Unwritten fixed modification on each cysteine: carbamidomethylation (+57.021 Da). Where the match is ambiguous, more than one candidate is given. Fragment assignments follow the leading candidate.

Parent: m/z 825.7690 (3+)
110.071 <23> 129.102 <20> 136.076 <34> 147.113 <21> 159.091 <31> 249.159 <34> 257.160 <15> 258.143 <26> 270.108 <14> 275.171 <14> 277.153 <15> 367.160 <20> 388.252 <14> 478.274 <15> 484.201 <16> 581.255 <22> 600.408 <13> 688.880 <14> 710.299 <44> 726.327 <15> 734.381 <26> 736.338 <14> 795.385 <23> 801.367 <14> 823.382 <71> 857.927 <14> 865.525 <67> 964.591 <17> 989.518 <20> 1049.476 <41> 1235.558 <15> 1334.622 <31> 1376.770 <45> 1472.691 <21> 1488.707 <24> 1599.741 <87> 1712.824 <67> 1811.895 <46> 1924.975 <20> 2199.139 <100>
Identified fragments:
147.113,y1 +K
275.171,y2 +Q
388.252,y3 +I
600.408,y5 +LV
865.525,y7 +HQ
964.591,y8 +V
1376.770,y11 +PEW
688.880,y11^2
2199.139,y19
277.153,b2 +LY
129.102,y1-H2O
257.160,y2-H2O
258.143,y2-NH3
249.159,a2
270.108,int PGD
367.160,int PPGD
478.274,int VHQL
484.201,int PGDVD
581.255,int PPGDVD
110.071,imm H
136.076,imm Y
159.091,imm W
Interpretation: LYPPGDVDEIPEWVHQLVIQK
ID confidence: 0.90
Next best: n/a
Mods: none | Molecular formula: C116H175N27O33 | Monoisotopic mass: 2474.2846 Da | Matched intensity: 50% | Bonds covered: 8 of 20 | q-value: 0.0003 | Order taken from the database: L1-Y2, P3-I10, P11-W13, H15-Q16, L17-V18

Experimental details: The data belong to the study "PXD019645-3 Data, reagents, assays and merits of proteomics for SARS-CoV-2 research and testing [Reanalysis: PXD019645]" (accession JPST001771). Experimental condition: material: cells. enzyme=trypsin. The instrument used was Orbitrap Fusion Lumos.